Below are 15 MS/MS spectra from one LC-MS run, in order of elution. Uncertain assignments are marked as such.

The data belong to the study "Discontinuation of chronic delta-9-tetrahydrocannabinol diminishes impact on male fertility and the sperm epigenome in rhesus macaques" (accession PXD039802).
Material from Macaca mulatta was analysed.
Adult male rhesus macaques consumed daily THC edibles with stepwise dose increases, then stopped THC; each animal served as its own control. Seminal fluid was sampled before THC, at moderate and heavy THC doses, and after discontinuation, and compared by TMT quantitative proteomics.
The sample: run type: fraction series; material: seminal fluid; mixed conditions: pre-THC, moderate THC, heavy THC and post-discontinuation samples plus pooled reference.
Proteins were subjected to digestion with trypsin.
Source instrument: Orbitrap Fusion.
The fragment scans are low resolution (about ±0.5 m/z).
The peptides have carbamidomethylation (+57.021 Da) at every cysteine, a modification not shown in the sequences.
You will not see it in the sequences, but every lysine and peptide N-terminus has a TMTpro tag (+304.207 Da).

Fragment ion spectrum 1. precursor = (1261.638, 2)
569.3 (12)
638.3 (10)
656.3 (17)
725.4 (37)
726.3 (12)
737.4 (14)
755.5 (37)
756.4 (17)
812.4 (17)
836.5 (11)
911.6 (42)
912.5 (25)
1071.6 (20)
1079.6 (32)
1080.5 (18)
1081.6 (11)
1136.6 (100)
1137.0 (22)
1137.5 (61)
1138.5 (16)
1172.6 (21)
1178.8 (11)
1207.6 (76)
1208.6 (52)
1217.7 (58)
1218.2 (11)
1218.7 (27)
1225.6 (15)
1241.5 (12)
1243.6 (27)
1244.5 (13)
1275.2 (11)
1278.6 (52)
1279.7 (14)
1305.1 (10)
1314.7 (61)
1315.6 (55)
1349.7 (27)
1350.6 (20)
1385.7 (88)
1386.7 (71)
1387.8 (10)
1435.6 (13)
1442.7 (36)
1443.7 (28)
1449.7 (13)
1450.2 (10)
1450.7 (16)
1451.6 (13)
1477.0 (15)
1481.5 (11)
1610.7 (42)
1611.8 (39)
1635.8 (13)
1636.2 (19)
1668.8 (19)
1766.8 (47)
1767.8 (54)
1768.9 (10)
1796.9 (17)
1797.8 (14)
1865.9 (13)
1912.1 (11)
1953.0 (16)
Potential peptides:
1) TYSVGVCTAAAGPEQGGCK with an M+1 precursor | almost certain, 99%
Residues the ladder does not order: T1-Y2, P13-E14, G16-K19
Identified fragments:
1136.6 y8
1385.7 b11
1207.6 y9
1386.7 b11+i
1314.7 b10
1315.6 b10+i
1767.8 y15+i
1208.6 y9+i
1278.6 y10
1766.8 y15
911.6 b6
1610.7 y13
1611.8 y13+i
725.4 y4
755.5 b4
1442.7 b12
1079.6 y7
1443.7 b12+i
1243.6 b9
1349.7 y11
912.5 b6+i
1172.6 b8
1350.6 y11+i
1071.6 b7
1668.8 b14
1080.5 y7+i
656.3 b3
1796.9 b15
756.4 b4+i
812.4 b5
1450.7 y12
1953.0 y17
1225.6 b9-H2O
1279.7 y10+i
737.4 b4-H2O
1797.8 b15+i
1865.9 y16
1451.6 y12+i
1244.5 b9+i
726.3 y4+i
569.3 b2
836.5 y5-NH3
638.3 b3-H2O

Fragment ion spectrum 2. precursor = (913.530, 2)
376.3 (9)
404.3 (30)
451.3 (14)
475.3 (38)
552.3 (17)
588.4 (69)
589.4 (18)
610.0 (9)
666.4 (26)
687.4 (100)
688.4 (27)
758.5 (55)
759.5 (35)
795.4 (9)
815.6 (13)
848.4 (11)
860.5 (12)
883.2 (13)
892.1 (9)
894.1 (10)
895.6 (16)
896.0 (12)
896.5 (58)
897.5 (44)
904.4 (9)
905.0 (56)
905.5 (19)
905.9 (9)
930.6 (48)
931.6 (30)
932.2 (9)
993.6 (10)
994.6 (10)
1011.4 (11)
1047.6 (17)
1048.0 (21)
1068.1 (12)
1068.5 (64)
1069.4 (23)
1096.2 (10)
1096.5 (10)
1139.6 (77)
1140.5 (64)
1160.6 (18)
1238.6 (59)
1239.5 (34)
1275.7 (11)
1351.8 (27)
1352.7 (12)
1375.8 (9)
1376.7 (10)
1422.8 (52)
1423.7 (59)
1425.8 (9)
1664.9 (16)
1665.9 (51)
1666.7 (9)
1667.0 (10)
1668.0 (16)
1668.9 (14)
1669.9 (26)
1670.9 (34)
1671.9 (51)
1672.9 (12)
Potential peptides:
1) VALVAGDTENTK | almost certain, 99%
Residues the ladder does not order: none
Identified fragments:
687.4 b4
1139.6 y8
588.4 b3
1068.5 y7
1140.5 y8+i
1238.6 y9
896.5 y5
905.0 precursor-H2O^2
758.5 b5
1422.8 y11
930.6 b7
475.3 b2
759.5 b5+i
1239.5 y9+i
931.6 b7+i
404.3 b1
688.4 b4+i
1351.8 y10
666.4 y3
1069.4 y7+i
589.4 b3+i
1160.6 b9
552.3 y2
451.3 y1
815.6 b6
1352.7 y10+i
1011.4 y6
993.6 y6-H2O
795.4 y4
376.3 a1
1375.8 b11

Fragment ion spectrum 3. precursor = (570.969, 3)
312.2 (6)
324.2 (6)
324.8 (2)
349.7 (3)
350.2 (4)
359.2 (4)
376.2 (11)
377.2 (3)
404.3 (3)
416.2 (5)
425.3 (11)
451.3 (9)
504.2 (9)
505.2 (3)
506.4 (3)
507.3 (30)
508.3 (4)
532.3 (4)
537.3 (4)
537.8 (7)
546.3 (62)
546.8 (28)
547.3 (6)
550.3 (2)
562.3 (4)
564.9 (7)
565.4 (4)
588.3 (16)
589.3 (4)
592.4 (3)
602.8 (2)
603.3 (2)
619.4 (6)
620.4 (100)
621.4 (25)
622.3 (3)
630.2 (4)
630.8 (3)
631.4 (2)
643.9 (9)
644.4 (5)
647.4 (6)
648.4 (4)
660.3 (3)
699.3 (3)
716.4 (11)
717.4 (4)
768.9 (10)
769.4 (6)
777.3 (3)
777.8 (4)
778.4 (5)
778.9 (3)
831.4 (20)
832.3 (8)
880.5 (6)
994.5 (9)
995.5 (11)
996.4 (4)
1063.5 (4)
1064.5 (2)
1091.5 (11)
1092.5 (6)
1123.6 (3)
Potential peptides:
1) AMLPYDQYLHR | almost certain, 99%
Residues the ladder does not order: none
Identified fragments:
620.4 b3
546.3 y8^2
507.3 b2
621.4 b3+i
831.4 y6
588.3 y4
425.3 y3
995.5 b6
1091.5 y8
376.2 b1
716.4 y5
768.9 b10^2
643.9 b8^2
994.5 y7
832.3 y6+i
312.2 y2
880.5 b5
1092.5 y8+i
416.2 y6^2
508.3 b2+i
589.3 y4+i
996.4 b6+i
562.3 b7^2
592.4 a3
1123.6 b7
377.2 b1+i
602.8 y9^2

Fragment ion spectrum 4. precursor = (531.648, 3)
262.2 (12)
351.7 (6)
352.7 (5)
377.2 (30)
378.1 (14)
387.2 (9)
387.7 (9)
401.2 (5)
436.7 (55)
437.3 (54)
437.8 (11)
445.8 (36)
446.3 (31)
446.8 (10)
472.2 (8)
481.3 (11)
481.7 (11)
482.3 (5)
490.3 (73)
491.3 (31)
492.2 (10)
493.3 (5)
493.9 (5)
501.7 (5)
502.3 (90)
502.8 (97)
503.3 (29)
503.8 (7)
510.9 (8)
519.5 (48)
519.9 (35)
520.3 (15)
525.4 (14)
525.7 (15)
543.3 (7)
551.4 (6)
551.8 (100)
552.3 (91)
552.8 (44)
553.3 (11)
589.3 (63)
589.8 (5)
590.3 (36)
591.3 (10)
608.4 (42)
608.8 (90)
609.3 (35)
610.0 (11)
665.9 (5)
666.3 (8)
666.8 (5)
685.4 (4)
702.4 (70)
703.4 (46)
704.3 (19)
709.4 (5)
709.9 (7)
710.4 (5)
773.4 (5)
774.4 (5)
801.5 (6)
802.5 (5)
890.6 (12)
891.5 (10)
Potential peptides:
1) IGQTSVLVIDSR with an M+1 precursor | almost certain, 99%
Residues the ladder does not order: I1-S5
Identified fragments:
551.8 b8^2
502.8 b7^2
608.8 b9^2
490.3 y4
702.4 y6
589.3 y5
445.8 b6^2
491.3 y4+i
377.2 y3
525.4 precursor-H2O^3
890.6 b6
262.2 y2
472.2 y4-H2O
351.7 y6^2
801.5 y7
665.9 b10^2
774.4 b5-NH3
709.4 b11^2
773.4 b5-H2O
401.2 y7^2
685.4 y6-NH3

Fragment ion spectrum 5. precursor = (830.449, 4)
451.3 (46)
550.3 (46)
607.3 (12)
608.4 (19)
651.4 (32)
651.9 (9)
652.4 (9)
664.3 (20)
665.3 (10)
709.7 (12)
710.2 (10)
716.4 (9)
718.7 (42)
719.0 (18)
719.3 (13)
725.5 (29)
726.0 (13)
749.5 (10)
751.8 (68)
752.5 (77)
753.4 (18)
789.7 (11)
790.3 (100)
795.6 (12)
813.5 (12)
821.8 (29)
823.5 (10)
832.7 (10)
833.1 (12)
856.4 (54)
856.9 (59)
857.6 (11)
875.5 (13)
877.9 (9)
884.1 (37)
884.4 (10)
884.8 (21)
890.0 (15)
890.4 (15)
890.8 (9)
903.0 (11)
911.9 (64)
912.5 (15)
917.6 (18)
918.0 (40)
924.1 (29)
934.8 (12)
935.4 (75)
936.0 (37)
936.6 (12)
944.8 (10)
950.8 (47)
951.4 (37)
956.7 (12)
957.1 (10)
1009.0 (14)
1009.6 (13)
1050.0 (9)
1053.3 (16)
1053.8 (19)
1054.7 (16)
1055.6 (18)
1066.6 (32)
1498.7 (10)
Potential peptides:
1) PFDVEATKEEDFHVDQATTVK | almost certain, 99%
Residues the ladder does not order: P1-D3, V4-K8
Identified fragments:
790.3 b15^3
752.5 y4
935.4 b11^2
751.8 b14^3
911.9 y13^2
856.4 b17^3
451.3 y1
550.3 y2
718.7 b13^3
951.4 y6
1066.6 y7
651.4 y3
725.5 y10^2
924.1 b19^3 or y19^3
664.3 b3
753.4 y4+i
890.4 b18^3
1009.0 b12^2
813.5 b9^2
823.5 y5
957.1 b20^3
665.3 b3+i
877.9 b10^2
651.9 y9^2

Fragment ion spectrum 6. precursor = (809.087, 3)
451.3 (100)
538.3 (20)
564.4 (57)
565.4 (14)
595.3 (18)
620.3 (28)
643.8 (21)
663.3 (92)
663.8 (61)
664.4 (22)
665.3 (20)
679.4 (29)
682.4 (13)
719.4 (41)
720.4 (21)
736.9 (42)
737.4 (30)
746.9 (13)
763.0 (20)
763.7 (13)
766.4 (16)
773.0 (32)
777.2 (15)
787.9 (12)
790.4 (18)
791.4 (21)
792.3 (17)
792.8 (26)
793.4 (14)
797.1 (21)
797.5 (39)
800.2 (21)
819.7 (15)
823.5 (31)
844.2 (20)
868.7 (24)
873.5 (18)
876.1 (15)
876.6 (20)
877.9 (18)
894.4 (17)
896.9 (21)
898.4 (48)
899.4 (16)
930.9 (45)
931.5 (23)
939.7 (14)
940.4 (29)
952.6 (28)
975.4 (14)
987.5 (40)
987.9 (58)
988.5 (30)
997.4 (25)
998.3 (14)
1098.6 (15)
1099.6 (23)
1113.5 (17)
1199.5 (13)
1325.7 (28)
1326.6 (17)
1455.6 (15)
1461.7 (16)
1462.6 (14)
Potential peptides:
1) CAEFQSANLFEGSDLK with an M+1 precursor | almost certain, 99%
Residues the ladder does not order: C1-Q5, S6-A7, N8-L9
Identified fragments:
451.3 y1
663.3 b9^2
987.9 b15^2
564.4 y2
930.9 b14^2
736.9 b10^2
823.5 y5
679.4 y3
940.4 b5
1325.7 b9
952.6 y6
1099.6 y7
873.5 b13^2
766.4 y4
1098.6 b7
565.4 y2+i

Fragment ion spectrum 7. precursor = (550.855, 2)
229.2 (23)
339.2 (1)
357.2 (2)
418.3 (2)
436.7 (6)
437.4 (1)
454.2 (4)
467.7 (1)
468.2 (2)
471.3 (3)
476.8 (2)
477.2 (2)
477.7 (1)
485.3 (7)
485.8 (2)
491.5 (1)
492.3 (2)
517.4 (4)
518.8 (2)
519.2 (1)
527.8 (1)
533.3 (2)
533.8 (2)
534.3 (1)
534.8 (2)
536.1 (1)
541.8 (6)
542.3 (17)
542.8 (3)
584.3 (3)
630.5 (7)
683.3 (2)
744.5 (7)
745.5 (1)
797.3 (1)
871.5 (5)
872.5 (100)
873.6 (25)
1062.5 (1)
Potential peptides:
1) LVLNQPL | almost certain, 99%
Residues the ladder does not order: P6-L7
Identified fragments:
872.5 b5
873.6 b5+i
229.2 y2
630.5 b3
744.5 b4
541.8 precursor-H2O^2
517.4 b2
454.2 y4-NH3
471.3 y4
584.3 y5
683.3 y6
418.3 b1
357.2 y3
745.5 b4+i

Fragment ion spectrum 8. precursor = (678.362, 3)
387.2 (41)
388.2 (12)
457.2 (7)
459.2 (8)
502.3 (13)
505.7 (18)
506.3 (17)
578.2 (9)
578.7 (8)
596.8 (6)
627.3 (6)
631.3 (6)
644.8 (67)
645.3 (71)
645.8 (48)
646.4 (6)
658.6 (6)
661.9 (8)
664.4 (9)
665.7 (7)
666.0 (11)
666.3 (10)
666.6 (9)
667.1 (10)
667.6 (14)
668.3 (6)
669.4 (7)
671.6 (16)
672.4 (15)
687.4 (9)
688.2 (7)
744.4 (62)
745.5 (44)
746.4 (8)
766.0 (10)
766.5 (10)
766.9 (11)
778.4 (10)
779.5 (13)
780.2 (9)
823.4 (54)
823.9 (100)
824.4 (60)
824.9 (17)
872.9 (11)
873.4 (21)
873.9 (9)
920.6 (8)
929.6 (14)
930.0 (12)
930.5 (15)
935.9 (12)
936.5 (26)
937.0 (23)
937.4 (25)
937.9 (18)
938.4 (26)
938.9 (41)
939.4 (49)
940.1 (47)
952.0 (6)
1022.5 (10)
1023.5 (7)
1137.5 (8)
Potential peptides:
1) FSLSRDYDLEDVLR with an M+1 precursor | almost certain, 99%
Residues the ladder does not order: F1-R5, Y7-D8
Identified fragments:
823.9 b11^2
645.3 b8^2
744.4 y6
387.2 y3
873.4 b12^2
505.7 b6^2
672.4 precursor-H2O^3
929.6 b13^2
502.3 y4
388.2 y3+i
1022.5 y8
766.0 b10^2
920.6 b13-H2O^2
1137.5 y9
1023.5 y8+i
631.3 y5

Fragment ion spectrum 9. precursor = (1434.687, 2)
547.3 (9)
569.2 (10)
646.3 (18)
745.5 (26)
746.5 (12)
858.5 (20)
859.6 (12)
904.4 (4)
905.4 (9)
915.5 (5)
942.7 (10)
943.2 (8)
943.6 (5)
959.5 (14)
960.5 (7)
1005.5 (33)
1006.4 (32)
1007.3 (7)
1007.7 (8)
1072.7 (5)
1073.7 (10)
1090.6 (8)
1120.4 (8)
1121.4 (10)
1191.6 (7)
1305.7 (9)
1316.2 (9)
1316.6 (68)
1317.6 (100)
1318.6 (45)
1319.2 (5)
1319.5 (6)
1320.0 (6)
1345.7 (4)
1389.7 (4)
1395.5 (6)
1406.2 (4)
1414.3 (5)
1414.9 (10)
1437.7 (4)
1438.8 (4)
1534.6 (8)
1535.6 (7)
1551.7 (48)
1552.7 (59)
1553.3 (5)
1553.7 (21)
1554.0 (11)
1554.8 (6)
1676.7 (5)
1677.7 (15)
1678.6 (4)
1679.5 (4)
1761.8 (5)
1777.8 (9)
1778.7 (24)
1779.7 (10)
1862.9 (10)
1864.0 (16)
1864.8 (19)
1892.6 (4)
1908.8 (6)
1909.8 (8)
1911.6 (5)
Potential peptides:
1) NQVVLTMTN(+0.98)MDPVDTATYYCAR | more likely than not, 65%
2) NQVVLTMTNMDPVDTATYYCAR with an M+1 precursor | less likely, 25%
Identified fragments for the leading candidate:
1316.6 y11
1552.7 b11
1005.5 y8
745.5 b4
1778.7 y15
858.5 b5
1864.8 b14+i
646.3 b3
1864.0 b14
1677.7 y14
959.5 b6
859.6 b5+i
746.5 b4+i
942.7 b6-NH3
1779.7 y15+i
569.2 y4
1073.7 b7-NH3
547.3 b2
1534.6 b11-H2O
1090.6 b7
1909.8 y16
1120.4 y9
1535.6 b11-H2O+i
1191.6 b8
960.5 b6+i
1072.7 b7-H2O
1761.8 y15-NH3
904.4 y7
1438.8 b10+i
1678.6 y14+i
1437.7 b10

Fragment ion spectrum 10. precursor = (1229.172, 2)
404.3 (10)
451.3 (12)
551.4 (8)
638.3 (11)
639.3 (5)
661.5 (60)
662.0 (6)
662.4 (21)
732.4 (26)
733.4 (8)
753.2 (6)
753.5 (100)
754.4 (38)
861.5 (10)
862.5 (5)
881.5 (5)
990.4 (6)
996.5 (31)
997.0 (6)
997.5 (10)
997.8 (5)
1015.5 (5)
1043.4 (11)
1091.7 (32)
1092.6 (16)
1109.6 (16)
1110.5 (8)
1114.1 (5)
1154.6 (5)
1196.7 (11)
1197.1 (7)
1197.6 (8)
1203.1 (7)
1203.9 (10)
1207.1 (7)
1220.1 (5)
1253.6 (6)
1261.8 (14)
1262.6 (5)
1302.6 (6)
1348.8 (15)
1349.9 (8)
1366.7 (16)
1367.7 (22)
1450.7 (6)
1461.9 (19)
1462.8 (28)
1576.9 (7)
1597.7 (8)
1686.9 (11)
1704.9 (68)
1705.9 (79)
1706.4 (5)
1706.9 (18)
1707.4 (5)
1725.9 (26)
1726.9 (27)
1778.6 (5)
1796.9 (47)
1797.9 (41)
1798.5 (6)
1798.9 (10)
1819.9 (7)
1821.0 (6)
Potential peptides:
1) VFSN(+0.98)GADLSGITEEAPLK | almost certain, 99%
Residues the ladder does not order: G5-A6, T12-E13, P16-L17
Identified fragments:
753.5 b4
1705.9 y14+i
1704.9 y14
661.5 y3
1796.9 b15
1797.9 b15+i
754.4 b4+i
1091.7 y7
996.5 b7
1726.9 b14+i
1725.9 b14
732.4 y4
1461.9 y11
1109.6 b8
1366.7 b11
1348.8 y10
1261.8 y9
451.3 y1
638.3 b3
1686.9 y14-H2O
1196.7 b9
861.5 y5
404.3 b1
1110.5 b8+i
551.4 b2
1349.9 y10+i
733.4 y4+i
1819.9 y15
1576.9 y12
1253.6 b10
1821.0 y15+i
1450.7 b12-NH3
1262.6 y9+i
881.5 b6
1220.1 precursor-H2O^2
639.3 b3+i
862.5 y5+i

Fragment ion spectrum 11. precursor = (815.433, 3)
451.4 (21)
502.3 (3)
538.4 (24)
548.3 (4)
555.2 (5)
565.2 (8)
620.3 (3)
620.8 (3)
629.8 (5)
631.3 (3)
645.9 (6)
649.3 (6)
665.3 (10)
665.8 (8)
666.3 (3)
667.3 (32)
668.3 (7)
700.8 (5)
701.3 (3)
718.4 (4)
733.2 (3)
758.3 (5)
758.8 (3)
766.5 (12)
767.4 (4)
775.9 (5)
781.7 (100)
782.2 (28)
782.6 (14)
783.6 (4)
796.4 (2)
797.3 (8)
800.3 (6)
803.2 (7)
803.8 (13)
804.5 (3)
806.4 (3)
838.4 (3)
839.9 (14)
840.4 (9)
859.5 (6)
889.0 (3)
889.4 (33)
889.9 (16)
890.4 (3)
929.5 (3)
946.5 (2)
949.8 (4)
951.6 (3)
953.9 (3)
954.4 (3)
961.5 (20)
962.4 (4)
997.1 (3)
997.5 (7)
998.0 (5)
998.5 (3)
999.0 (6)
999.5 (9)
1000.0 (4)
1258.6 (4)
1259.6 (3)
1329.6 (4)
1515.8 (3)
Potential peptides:
1) EMPADLPSLAADYVESK | almost certain, 99%
Residues the ladder does not order: E1-M2, P3-L6, P7-L9, A11-D12
Identified fragments:
889.4 b14^2
667.3 y3
538.4 y2
451.4 y1
961.5 b6
839.9 b13^2
766.5 y4
665.3 b10^2
565.2 b2
668.3 y3+i
758.3 b12^2
629.8 b9^2
767.4 y4+i
1258.6 b9
962.4 b6+i
1329.6 b10
620.8 b9-H2O^2
929.5 y5
1515.8 b12
953.9 b15^2
1259.6 b9+i

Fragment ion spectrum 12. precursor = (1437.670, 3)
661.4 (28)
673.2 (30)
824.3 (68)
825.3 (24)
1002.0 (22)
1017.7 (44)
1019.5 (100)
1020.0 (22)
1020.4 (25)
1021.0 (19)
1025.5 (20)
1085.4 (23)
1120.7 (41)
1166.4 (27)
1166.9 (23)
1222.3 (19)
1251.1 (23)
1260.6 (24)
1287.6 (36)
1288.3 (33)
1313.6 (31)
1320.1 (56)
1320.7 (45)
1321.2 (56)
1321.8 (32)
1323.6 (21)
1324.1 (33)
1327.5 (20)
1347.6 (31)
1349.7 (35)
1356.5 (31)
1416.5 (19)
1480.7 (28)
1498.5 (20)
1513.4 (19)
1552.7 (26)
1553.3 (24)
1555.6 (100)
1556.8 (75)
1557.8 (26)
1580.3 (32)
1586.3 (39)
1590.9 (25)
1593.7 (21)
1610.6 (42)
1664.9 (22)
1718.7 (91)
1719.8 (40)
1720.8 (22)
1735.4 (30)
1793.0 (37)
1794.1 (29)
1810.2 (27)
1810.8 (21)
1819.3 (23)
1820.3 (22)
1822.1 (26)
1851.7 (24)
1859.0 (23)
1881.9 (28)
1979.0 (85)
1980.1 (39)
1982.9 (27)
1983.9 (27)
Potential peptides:
1) AALGYNILTQEDAQSVYDATYYGGQCETVYNGEWR with an M+1 precursor | highly likely, 85%
2) other | less likely, 15%
Residues the ladder does not order: A1-L8, T9-Q10, S15-V16, D18-A19, G23-Q25, C26-V29, N31-R35
Identified fragments:
1555.6 y13
1718.7 y14
1979.0 b16
1556.8 y13+i
824.3 y6
1120.7 b8
1719.8 y14+i
1980.1 b16+i
1793.0 b14
1287.6 b21-H2O^2
1349.7 b10
1324.1 y22^2
1313.6 y10
1794.1 b14+i
661.4 y5
1480.7 y12-H2O
1881.9 y15
1983.9 y16+i
1982.9 y16
1166.4 y19^2
825.3 y6+i
1085.4 y18^2
1664.9 b13
1593.7 b12
1416.5 y24^2

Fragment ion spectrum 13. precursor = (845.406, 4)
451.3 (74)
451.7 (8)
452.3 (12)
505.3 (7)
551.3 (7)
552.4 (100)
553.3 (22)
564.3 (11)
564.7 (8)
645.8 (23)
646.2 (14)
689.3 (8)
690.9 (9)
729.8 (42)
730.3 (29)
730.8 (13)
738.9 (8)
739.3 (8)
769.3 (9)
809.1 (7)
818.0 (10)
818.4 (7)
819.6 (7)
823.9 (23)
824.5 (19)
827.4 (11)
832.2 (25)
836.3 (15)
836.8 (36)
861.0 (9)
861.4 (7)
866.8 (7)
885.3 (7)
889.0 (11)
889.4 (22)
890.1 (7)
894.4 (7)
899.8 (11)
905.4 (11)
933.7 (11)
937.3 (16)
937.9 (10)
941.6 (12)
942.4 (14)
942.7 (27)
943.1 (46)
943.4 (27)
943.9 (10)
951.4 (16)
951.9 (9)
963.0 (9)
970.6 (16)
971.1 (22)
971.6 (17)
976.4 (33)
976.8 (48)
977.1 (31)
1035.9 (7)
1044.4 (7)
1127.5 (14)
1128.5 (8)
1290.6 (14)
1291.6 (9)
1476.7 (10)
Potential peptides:
1) STYLGDWYSVNWM(+15.99)EDSDVEDLTK with an M+1 precursor | more likely than not, 75%
2) STYLGDWYSVN(+0.98)WM(+15.99)EDSDVEDLTK | less likely, 15%
Identified fragments for the leading candidate:
552.4 y2
451.3 y1
553.3 y2+i
951.4 y13^2
1290.6 b8
1127.5 b7
941.6 b6
889.0 b12^2
1476.7 b10
1291.6 b8+i
769.3 b4
1128.5 b7+i
738.9 b10^2
885.3 y12-H2O^2
894.4 y12^2
1044.4 y15^2

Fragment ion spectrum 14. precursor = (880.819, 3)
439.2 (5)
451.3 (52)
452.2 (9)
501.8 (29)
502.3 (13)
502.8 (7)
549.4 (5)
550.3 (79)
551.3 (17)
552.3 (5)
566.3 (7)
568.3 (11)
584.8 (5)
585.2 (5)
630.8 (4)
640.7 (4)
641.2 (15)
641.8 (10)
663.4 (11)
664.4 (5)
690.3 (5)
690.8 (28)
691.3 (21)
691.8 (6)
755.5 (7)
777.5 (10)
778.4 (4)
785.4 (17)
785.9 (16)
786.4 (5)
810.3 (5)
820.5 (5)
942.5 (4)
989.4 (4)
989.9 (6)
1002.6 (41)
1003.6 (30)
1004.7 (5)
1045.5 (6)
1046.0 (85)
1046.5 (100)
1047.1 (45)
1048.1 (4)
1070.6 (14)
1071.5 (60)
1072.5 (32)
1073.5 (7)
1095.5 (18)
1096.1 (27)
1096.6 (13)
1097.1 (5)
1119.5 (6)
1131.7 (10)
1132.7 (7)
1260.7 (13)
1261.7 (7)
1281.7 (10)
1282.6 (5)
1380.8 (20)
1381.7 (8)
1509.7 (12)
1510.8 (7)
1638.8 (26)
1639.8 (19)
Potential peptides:
1) VFDEFQ(+0.98)PLVEEPQNLVK | highly likely, 95%
Residues the ladder does not order: V1-F2, D3-F5, P7-L8, P12-Q13
Identified fragments:
1046.5 b15^2
550.3 y2
1071.5 b6
451.3 y1
1002.6 y6
1072.5 b6+i
1003.6 y6+i
501.8 y6^2
690.8 b9^2
1638.8 b11
1380.8 b9
1639.8 b11+i
1095.5 b16^2
785.4 y11^2
641.2 b8^2
1260.7 y8
1509.7 b10
663.4 y3
1131.7 y7
1281.7 b8
777.5 y4
452.2 y1+i
1381.7 b9+i
1510.8 b10+i
1261.7 y8+i
755.5 b10^2
1132.7 y7+i
566.3 y7^2
1045.5 y15^2
1282.6 b8+i
664.4 y3+i
630.8 y8^2
942.5 b5
778.4 y4+i
989.4 b14^2

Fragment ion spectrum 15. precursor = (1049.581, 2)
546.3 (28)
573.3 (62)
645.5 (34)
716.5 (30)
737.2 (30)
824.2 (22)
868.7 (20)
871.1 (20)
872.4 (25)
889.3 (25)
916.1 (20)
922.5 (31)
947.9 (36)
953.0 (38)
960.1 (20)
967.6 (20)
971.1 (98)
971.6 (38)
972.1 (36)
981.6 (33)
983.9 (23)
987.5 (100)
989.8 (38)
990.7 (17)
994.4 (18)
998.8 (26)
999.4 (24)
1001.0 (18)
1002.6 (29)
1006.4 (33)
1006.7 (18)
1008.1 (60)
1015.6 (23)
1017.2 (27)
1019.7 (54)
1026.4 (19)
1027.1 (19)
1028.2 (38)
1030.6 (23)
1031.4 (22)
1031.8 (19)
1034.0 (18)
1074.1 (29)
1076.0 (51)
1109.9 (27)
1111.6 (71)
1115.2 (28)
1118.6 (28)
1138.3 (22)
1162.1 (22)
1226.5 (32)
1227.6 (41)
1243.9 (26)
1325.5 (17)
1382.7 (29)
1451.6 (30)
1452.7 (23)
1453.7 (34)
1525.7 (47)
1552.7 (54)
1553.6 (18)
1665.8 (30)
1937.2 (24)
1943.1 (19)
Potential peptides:
1) QIVAGVN(+0.98)YFLDVELGR | almost certain, 99%
Residues the ladder does not order: Y8-D11, V12-R16
Identified fragments:
987.5 b7
1111.6 y9
573.3 y5
1552.7 y14
1525.7 b11
645.5 b3
1453.7 y13
1226.5 y10
716.5 b4
1665.8 y15
1382.7 y12
546.3 b2
872.4 b6
1553.6 y14+i
1325.5 y11